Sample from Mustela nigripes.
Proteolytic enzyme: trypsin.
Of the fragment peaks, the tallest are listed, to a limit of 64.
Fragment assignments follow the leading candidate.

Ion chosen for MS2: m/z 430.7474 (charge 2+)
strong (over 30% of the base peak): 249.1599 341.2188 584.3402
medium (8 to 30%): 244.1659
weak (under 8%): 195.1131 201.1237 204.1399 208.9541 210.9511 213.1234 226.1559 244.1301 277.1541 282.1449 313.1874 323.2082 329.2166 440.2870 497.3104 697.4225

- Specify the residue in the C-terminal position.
  Lysine [K].

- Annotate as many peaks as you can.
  {"y(2) +PK": 244.1659, "y(3) +P": 341.2188, "y(4) +V": 440.2870, "y(5) +G": 497.3104, "y(5)++": 249.1599, "y(6) +S": 584.3402, "y(7) +I": 697.4225, "b(2) +YI": 277.1541, "y(2)-H2O": 226.1559, "y(3)-H2O": 323.2082, "int. PP": 195.1131, "int. IS": 201.1237, "int. SGV": 244.1301}

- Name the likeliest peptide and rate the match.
  1. YISGVPPK [high, 99%]

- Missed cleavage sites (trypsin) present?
  None present.

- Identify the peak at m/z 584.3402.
  That peak, m/z 584.3402, is y(6): the last 6 residues (SGVPPK), charge 1+.